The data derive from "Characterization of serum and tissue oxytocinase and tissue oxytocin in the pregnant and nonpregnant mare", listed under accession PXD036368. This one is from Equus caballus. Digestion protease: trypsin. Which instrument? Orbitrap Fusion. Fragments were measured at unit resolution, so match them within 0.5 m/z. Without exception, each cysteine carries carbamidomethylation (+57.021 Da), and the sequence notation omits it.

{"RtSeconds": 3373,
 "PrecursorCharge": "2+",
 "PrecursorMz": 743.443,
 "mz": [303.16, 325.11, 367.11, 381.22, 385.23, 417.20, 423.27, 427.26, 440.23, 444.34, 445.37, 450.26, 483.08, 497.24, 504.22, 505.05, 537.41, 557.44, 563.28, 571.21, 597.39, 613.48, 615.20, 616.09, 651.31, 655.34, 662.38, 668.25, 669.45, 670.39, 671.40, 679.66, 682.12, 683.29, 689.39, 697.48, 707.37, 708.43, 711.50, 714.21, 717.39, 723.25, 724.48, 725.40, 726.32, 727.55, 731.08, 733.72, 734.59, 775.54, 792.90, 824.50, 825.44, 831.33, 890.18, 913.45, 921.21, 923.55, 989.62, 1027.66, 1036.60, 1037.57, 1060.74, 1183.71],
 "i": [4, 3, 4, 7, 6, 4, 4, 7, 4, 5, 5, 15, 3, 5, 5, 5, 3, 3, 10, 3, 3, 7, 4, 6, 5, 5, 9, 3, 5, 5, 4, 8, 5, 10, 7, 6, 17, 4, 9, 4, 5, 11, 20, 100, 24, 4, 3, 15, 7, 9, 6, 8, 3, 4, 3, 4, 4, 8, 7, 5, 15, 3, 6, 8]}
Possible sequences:
- ALQLADVIVLFGAR [very high]
Monoisotopic mass: 1484.8715 Da
Explained intensity: 23%
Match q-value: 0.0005
Assignments: y3 +GAR at 303.16, y4 +F at 450.26, y5 +L at 563.28, y6 +V at 662.38, y7 +I at 775.54, y9 +DV at 989.62, y10 +A at 1060.74, b5 at 497.24, b7 +DV at 711.50, b8 +I at 824.50, b9 +V at 923.55, b10 +L at 1036.60, b11 +F at 1183.71, b8 iso1 at 825.44, b10 iso1 at 1037.57